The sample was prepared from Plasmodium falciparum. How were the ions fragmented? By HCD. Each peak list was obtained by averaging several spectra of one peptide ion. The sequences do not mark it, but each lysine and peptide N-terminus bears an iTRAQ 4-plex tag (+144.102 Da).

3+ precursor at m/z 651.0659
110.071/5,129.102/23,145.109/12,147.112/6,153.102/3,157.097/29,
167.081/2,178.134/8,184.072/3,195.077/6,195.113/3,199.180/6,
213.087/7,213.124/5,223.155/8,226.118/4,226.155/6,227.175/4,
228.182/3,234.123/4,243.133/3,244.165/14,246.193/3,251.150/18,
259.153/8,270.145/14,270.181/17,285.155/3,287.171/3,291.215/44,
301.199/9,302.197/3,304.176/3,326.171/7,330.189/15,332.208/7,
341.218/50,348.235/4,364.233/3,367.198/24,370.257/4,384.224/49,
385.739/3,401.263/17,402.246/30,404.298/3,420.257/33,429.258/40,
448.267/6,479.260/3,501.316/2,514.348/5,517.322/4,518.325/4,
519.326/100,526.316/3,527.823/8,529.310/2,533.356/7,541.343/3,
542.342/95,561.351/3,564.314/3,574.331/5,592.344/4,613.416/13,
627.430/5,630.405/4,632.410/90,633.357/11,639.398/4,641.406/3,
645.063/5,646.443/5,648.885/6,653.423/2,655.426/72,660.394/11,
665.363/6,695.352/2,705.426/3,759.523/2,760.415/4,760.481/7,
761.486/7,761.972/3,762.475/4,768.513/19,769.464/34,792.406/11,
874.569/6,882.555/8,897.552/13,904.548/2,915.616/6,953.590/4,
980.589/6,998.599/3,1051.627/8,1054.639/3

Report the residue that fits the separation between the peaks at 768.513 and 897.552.
Delta = 129.039; match: glutamate (E) (residue mass 129.043).

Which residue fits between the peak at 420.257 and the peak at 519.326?
That is a gap of 99.069, so it matches valine (V) (residue mass 99.068).

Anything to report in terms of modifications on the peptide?
The answer is no.

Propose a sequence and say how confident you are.
1. NAVLILETALHLVEK (near certain, 99%)

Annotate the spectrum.
immonium H = 110.07; tag ion = 145.11; internal LI-CO = 199.18; internal LH-CO = 223.16; internal LI = 227.18; internal LE = 243.13; internal LH = 251.15; b1 = 259.15; y1 = 291.22; a2 = 302.20; b2 = 330.19; internal LHL = 364.23; a3 = 401.26; y2-H2O = 402.25; y2 = 420.26; b3 = 429.26; internal HLVE = 479.26; y3-H2O = 501.32; a4 = 514.35; y3 = 519.33; y8^2+ = 527.82; y13^3+ = 541.34; b4 = 542.34; y9^2+ = 592.34; a5 = 627.43; y4 = 632.41; p-H2O^3+ = 645.06; y10^2+ = 648.89; b5 = 655.43; b11^2+ = 660.39; y11^2+ = 705.43; y12^2+ = 761.97; y12^2+ isotope = 762.48; b6 = 768.51; y5 = 769.46; y6 = 882.56; b7 = 897.55; y7 = 953.59; b8-H2O = 980.59; b8 = 998.60; b9-H2O = 1051.63; y8 = 1054.64